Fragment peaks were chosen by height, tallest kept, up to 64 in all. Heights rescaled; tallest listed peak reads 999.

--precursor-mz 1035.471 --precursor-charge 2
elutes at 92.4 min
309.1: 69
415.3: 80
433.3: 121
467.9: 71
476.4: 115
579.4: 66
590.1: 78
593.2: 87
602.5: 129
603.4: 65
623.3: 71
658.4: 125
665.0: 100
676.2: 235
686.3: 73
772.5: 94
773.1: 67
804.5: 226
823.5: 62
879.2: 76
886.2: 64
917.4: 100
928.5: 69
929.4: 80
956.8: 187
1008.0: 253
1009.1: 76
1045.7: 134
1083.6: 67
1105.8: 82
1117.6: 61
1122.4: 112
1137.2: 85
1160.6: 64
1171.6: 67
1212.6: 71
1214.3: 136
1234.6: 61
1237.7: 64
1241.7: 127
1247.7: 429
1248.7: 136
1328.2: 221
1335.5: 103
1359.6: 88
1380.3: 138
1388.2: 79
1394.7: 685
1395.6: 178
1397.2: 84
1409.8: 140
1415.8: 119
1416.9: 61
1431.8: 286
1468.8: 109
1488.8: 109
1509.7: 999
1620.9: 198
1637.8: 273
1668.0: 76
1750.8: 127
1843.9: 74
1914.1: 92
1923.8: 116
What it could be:
1. (fo)-YKLQDFSDQLSDYYEK 80%
2. YK(fo)LQDFSDQLSDYYEK 10%
Precursor neutral mass: 2068.927 Da
Fragment matches for the first candidate: [(1509.7, "y12"), (1394.7, "y11"), (1247.7, "y10"), (1637.8, "y13"), (676.2, "b5"), (804.5, "y6"), (1620.9, "y13-NH3"), (1395.6, "y11 iso1"), (1045.7, "y8"), (602.5, "y4"), (1750.8, "y14"), (658.4, "b5-H2O"), (433.3, "b3"), (1923.8, "b15"), (1468.8, "b12"), (1335.5, "b11-H2O"), (917.4, "y7"), (415.3, "b3-H2O"), (603.4, "y4 iso1"), (1160.6, "y9"), (823.5, "b6")]

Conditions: This sample is of Homo sapiens origin. The digesting enzyme was trypsin. Spectra from LTQ Orbitrap Elite, fragmentation method CID. Fragment m/z values are accurate only to about 0.5.